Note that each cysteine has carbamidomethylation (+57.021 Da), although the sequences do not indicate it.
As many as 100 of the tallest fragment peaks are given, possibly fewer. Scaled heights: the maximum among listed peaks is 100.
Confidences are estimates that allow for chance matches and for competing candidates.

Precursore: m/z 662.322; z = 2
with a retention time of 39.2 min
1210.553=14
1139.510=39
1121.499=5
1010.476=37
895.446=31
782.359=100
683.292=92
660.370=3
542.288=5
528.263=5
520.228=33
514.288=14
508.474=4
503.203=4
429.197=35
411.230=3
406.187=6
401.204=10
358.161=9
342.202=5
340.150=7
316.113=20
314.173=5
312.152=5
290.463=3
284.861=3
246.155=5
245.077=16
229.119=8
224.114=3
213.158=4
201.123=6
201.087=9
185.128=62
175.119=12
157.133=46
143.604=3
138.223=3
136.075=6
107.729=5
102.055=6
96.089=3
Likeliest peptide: LAEDIVYNCAR
Match confidence: 0.99
Modifications: only the fixed ones
Chemical formula: C56H90N16O19S
Share of listed intensity explained: 93%
Backbone bonds with an ion: 10 of 10
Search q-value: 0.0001
Source protein: Nephrocystin 3-like N-terminal domain-containing protein (ASPBRDRAFT_211648, A0A1L9U3L0)
Position in protein: 1873-1883
Organism: Aspergillus brasiliensis
Observed mass: 1322.629 Da
Interpreted peaks: 782.359 -> y6 | 683.292 -> y5 | 185.128 -> b2 | 157.133 -> a2 | 1139.510 -> y9 | 1010.476 -> y8 | 429.197 -> b4 | 520.228 -> y4 | 895.446 -> y7 | 316.113 -> internal-AED | 245.077 -> internal-ED | 514.288 -> a5 | 1210.553 -> y10 | 175.119 -> y1 | 401.204 -> a4 | 201.087 -> internal-AE | 358.161 -> internal-EDI | 229.119 -> internal-DI | 340.150 -> internal-EDI-H2O | 406.187 -> y3 | 201.123 -> internal-DI-CO | 102.055 -> imm E | 136.075 -> imm Y | 246.155 -> y2 | 542.288 -> b5 | 1121.499 -> y9-H2O | 314.173 -> b3 | 213.158 -> internal-IV | 503.203 -> y4-NH3

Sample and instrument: The sample is from Aspergillus brasiliensis CBS 101740. Conditions of this sample: strain: CBS 101740; material: conidia; treatment: pulsed light; dose: 1.24 J/cm2. The proteins underwent trypsin digestion. The mass spectrometer used for acquisition was Q Exactive HF.